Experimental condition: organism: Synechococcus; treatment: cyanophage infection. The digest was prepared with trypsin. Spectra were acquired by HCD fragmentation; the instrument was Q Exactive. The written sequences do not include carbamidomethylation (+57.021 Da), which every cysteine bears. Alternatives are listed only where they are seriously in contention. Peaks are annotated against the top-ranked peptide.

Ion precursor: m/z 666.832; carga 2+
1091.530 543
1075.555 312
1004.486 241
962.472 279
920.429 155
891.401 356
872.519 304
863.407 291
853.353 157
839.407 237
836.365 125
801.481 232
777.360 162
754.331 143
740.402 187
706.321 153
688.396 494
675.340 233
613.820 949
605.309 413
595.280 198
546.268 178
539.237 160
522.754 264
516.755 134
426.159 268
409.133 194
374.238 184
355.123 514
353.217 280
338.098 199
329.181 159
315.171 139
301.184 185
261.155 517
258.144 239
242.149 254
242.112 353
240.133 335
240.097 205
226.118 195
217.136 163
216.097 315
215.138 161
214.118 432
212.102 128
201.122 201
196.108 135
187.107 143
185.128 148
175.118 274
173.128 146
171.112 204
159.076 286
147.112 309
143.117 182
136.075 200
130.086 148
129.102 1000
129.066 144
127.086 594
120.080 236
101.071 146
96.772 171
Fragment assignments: y1+ +K = 147.112; y6+ = 706.321; y7+ +A = 777.360; y8+ +N = 891.401; y9+ +L = 1004.486; b2+ +TG = 159.076; b3+ +G = 216.097; b4+ +L = 329.181; y1-H2O+ = 129.102; y1-NH3+ = 130.086; y2-H2O+ = 258.144; a4+ = 301.184
Shortlist:
1. TGGLLNAAETEEK [0.90]
PTMs: none
Share of listed intensity explained: 21%
Cleavages seen: 7 of 12
Observed mass: 1331.649 Da
Specificity: one end was not made by the enzyme